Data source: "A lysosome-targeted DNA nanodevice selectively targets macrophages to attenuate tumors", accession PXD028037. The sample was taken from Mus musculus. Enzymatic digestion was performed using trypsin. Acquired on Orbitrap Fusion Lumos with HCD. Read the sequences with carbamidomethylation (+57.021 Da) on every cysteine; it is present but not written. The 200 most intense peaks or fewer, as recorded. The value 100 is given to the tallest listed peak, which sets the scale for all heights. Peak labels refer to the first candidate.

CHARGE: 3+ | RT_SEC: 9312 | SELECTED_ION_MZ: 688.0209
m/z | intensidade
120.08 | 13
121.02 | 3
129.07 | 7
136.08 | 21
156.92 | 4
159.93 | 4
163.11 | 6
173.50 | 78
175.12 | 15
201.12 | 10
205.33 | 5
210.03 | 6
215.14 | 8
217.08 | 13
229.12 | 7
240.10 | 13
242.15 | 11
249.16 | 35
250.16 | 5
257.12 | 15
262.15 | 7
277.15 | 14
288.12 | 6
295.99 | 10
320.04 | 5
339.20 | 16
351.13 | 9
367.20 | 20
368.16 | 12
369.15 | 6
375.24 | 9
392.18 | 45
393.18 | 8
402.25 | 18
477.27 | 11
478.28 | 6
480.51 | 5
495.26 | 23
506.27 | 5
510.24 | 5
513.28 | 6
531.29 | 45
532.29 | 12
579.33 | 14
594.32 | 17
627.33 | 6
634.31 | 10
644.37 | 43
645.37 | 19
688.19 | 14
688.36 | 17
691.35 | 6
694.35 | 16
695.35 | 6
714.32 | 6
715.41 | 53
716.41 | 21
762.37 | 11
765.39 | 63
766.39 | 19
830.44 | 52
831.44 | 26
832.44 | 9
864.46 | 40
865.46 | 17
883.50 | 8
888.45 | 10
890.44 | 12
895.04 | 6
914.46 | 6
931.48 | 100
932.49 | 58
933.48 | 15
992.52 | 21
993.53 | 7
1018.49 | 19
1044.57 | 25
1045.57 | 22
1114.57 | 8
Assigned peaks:
* 175.12 = y1
* 402.25 = y3
* 531.29 = y4
* 644.37 = y5
* 715.41 = y6
* 830.44 = y7
* 931.48 = y8
* 1044.57 = y9
* 277.15 = b2
* 392.18 = b3
* 634.31 = b5
* 762.37 = b6
* 1018.49 = b8
* 513.28 = y4-H2O
* 914.46 = y8-NH3
* 249.16 = a2
* 201.12 = int(DI-CO)
* 215.14 = int(IT)
* 217.08 = int(TD)
* 229.12 = int(DI)
* 242.15 = int(QI)
* 257.12 = int(QQ)
* 288.12 = int(TDA)
* 136.08 = imm(Y)
* 250.16 = a2 isotope
* 393.18 = b3 isotope
* 532.29 = y4 isotope
* 645.37 = y5 isotope
* 716.41 = y6 isotope
* 831.44 = y7 isotope
* 832.44 = y7 2nd isotope
* 932.49 = y8 isotope
* 933.48 = y8 2nd isotope
* 1045.57 = y9 isotope
Possible sequences:
1) LYDIEQQQITDALENIR - 0.99
PTMs: none
Elemental formula: C89H144N24O32
Precursor error: +1.5 ppm
Source protein: Lambda-crystallin homolog (Cryl1, Q99KP3)
Location: 34-50
Observed mass: 2061.041 Da
Likely interfering peptide: QAALQVADGFISR/2 at m/z 688.37, with y2 262.15, y3 375.24, y5 579.33, y6 694.35, y7 765.39, y8 864.46, y9 992.52